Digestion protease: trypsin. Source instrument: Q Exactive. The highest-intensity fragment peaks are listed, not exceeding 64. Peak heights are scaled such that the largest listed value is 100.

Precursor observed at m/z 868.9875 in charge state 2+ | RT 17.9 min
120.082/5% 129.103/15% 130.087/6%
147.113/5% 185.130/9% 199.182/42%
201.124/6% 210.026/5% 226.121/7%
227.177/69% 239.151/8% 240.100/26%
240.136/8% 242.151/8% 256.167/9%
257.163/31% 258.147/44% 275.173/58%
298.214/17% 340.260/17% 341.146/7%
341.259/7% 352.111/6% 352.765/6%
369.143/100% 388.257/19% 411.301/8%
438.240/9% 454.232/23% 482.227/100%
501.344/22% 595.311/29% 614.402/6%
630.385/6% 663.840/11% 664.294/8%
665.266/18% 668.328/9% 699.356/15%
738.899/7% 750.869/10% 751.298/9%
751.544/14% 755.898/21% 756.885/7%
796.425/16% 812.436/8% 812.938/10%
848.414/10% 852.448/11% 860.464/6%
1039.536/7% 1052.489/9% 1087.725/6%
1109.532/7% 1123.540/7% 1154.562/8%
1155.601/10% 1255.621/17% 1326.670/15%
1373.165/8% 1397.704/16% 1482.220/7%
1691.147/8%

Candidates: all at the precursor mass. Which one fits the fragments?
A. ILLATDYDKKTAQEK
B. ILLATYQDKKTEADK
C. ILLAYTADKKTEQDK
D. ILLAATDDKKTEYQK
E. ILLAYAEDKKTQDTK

Answer: D
Counting the matched b and y ions gives 10 for A, 10 for B, 10 for C, 17 for D and 10 for E.

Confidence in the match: almost certain, 99%
Peaks accounted for: 227.18 (b2) | 275.17 (y2) | 258.15 (y2-NH3) | 199.18 (a2) | 257.16 (y2-H2O) | 755.90 (y13++) | 340.26 (b3) | 1255.62 (y10) | 298.21 (int. LLA) | 796.43 (y6) | 1397.70 (y12) | 1326.67 (y11) | 699.36 (y12++) | 129.10 (y1-H2O) | 663.84 (y11++) | 812.94 (y14++ M+1) | 256.17 (int. LAA) | 438.24 (y3) | 668.33 (y5) | 1154.56 (y9) | 812.44 (y14++) | 411.30 (b4) | 1039.54 (y8) | 860.46 (prec-NH3++) | 130.09 (y1-NH3) | 147.11 (y1)